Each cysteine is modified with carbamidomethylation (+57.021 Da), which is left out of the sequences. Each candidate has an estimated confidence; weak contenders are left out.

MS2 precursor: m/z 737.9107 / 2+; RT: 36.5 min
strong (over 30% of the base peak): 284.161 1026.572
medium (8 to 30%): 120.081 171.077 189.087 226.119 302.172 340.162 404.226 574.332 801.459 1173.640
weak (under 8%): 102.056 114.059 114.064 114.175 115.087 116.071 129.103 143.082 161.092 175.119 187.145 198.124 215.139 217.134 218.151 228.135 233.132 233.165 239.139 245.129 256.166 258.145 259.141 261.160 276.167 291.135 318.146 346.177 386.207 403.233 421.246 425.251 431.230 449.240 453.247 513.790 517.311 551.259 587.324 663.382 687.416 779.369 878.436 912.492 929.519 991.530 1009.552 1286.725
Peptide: STLFPQNIGIGATR
Match probability: 0.99
Modified residues: none | Chemical formula: C65H107N19O20 | Matched intensity: 88% | Protein's organism: Sporocytophaga myxococcoides | Measured neutral mass: 1473.807 Da | Termini: one end was not made by the enzyme | Order not shown by the fragments: S1-T2, G11-A12
Annotated peaks: 120.081 (imm F); 161.092 (a2); 171.077 (b2-H2O); 175.119 (y1); 187.145 (internal-TL-CO); 189.087 (b2); 198.124 (internal-PQ-CO); 215.139 (internal-TL); 217.134 (internal-FP-CO); 226.119 (internal-PQ); 228.135 (internal-NI); 233.165 (internal-LF-CO); 245.129 (internal-FP); 259.141 (y2-NH3); 261.160 (internal-LF); 276.167 (y2); 284.161 (b3-H2O); 302.172 (b3); 340.162 (internal-PQN); 404.226 (y4); 421.246 (a4); 431.230 (b4-H2O); 449.240 (b4); 453.247 (internal-PQNI); 513.790 (y10++); 517.311 (y5); 574.332 (y6); 587.324 (y11++); 687.416 (y7); 801.459 (y8); 912.492 (y9-NH3); 929.519 (y9); 1009.552 (y10-NH3); 1026.572 (y10); 1173.640 (y11); 1286.725 (y12)

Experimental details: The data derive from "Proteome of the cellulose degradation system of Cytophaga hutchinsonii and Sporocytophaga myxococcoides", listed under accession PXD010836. Species in the dataset: Cytophaga hutchinsonii and Sporocytophaga myxococcoides. Two soil Bacteroidetes cellulose degraders, Cytophaga hutchinsonii and Sporocytophaga myxococcoides, were grown on filter paper (crystalline cellulose) or pectin, sampled at early (about 6 days) and late (14 days) growth stages. Late-stage cells were fractionated into extracellular soluble, periplasmic, cytoplasmic, inner membrane and outer membrane fractions. Label-free proteomics was used to identify cellulolytic enzymes and infer their localization. Conditions of this sample: strain: DSM11118; extract: inner membrane fraction; medium: McBride minimal medium. Proteolytic enzyme: trypsin. Instrument: Q Exactive; fragmentation: HCD.